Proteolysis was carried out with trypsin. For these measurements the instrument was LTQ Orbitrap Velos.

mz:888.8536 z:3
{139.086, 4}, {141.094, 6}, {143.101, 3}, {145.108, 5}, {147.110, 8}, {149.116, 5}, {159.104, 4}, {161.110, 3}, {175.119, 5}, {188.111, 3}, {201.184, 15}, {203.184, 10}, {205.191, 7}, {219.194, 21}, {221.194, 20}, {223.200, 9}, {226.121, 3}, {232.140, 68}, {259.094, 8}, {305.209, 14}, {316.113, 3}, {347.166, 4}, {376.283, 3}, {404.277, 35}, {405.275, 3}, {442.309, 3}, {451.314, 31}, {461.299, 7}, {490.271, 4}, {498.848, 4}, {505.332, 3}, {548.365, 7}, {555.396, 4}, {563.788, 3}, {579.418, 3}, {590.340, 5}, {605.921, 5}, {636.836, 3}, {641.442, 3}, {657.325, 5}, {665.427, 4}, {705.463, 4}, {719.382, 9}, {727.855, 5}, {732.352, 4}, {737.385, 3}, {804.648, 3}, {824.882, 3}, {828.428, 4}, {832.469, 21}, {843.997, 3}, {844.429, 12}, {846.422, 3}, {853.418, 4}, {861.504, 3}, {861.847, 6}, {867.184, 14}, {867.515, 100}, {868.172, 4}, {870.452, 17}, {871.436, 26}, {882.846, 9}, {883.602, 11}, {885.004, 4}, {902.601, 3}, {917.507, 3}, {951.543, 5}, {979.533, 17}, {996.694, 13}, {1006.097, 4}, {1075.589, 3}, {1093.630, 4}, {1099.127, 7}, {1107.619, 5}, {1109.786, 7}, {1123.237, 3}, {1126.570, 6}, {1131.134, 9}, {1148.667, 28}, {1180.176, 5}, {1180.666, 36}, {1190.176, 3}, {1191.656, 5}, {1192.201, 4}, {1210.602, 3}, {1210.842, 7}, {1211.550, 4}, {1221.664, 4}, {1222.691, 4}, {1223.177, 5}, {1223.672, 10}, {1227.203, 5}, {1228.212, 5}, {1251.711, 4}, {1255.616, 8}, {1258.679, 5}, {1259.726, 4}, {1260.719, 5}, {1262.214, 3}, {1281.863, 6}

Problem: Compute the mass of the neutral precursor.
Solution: That works out to 2663.539 Da: (m/z − 1.00728) × 3.

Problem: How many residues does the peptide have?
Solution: Peptide length = 15 residues.

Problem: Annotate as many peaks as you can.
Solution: 451.31 y1, 883.60 y2, 442.31 y2++, 996.69 y3, 498.85 y3++, 1109.79 y4, 555.40 y4++, 1210.84 y5, 605.92 y5++, 1281.86 y6, 641.44 y6++, 705.46 y7++, 1131.13 y14++, 404.28 b1, 461.30 b2, 590.34 b3, 719.38 b4, 832.47 b5, 979.53 b6, 1126.57 b7, 1255.62 b8, 1107.62 b14++, 1093.63 y13-H2O++, 1099.13 y14-CH4SO++, 376.28 a1, 951.54 a6, 867.52 precursor-CH4SO+++, 882.85 precursor-H2O+++, 316.11 internal-GEE, 305.21 intact tag

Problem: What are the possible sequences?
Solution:
  [+304.2054]-VGEELFM[+15.9949]EQATLLK[+304.2054]K[+304.2054] (confidence 99%)

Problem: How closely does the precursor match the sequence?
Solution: Expected m/z 888.8518; deviation +2.0 ppm.

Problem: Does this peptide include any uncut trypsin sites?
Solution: It contains 1, located after K14.